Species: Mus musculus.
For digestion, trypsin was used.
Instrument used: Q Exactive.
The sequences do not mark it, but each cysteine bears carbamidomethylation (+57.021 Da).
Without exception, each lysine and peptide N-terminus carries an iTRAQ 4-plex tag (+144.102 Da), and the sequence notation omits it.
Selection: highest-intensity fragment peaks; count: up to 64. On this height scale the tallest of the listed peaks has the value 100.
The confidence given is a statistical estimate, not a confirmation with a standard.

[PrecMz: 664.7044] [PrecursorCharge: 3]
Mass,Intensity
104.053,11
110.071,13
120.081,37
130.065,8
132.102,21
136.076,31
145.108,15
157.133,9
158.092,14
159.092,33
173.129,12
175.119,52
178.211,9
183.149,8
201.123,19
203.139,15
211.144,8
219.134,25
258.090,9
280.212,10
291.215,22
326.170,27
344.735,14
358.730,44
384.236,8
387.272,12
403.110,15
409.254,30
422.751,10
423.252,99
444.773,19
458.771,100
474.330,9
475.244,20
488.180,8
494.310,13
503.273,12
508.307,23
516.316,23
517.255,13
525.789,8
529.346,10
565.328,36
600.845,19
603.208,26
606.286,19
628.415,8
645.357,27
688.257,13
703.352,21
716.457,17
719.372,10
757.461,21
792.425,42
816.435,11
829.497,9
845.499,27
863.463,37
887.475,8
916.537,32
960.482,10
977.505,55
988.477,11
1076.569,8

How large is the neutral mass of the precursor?
By the relation M = (m/z − 1.00728) × 3, M is 1991.091 Da.

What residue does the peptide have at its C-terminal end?
R, arginine.

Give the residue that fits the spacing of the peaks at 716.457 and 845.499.
The separation is 129.042, consistent with glutamate (E) at residue mass 129.043.

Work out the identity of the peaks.
- y1 +R, 175.119
- y3 +LV, 387.272
- y4 +E, 516.316
- y5 +E, 645.357
- y6 +F, 792.425
- y7 +A, 863.463
- y8 +N, 977.505
- y9 +V, 1076.569
- y12^2 +EEA, 703.352
- b2 +GK, 474.330
- b4 +IE, 716.457
- b4^2, 358.730
- b5 +E, 845.499
- b5^2, 423.252
- b6 +A, 916.537
- b6^2, 458.771
- b7^2 +V, 508.307
- b8^2 +N, 565.328
- b9^2 +A, 600.845
- y1-NH3, 158.092
- y8-NH3, 960.482
- y14-NH3^2, 887.475
- imm. F, 120.081
- tag ion, 145.108

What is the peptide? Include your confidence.
- GKIEEAVNAFEELVR (confidence 99%)